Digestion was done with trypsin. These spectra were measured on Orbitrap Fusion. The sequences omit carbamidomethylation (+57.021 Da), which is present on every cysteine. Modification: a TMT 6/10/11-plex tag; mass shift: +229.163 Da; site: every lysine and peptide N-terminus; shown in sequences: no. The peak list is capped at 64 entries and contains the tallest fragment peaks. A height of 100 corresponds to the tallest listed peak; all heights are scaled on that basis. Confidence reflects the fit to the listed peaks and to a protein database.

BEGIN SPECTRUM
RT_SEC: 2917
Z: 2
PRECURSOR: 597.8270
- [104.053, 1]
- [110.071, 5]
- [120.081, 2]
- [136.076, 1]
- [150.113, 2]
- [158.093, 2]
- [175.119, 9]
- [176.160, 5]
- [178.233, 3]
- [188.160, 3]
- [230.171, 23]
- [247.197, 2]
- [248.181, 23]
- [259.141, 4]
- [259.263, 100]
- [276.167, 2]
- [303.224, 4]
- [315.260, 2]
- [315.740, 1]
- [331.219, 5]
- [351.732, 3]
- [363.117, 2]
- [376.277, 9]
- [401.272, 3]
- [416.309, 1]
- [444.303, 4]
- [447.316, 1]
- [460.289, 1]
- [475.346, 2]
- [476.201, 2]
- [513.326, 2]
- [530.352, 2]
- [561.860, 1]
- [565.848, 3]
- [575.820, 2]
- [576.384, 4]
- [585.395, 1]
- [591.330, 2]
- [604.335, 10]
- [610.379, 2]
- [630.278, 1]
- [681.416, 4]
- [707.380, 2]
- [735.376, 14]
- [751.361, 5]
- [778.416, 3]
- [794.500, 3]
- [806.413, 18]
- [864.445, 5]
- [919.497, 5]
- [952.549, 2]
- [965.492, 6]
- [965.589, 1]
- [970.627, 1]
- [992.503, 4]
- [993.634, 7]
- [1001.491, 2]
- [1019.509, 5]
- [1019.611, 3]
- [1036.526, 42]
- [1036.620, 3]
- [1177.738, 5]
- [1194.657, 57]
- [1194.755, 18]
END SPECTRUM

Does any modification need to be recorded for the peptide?
No, nothing to report.

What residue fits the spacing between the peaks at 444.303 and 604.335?
Gap: 160.032 | Match: cysteine (C) with carbamidomethylation | Residue mass: 160.031

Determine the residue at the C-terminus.
Arginine [R].

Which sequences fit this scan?
TICMAITR
How sure: strong
Alternatives: none in contention

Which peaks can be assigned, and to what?
prec (1194.657), tag ion (230.171), b5 (806.413), b4 (735.376), b3 (604.335), y1 (175.119), y6 (751.361), y7 (864.445), b6 (919.497), b1 (331.219), b2 (444.303), y2-NH3 (259.141), a1 (303.224), a5 (778.416), a4 (707.380), y1-NH3 (158.093), y5 (591.330), y2 (276.167), imm. M (104.053), a2 (416.309), y4 (460.289)

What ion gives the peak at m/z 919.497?
What appears at m/z 919.497 is b6, namely the first 6 residues (TICMAI), charge 1+.

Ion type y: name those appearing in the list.
y1, y2, y4, y5, y6 and y7.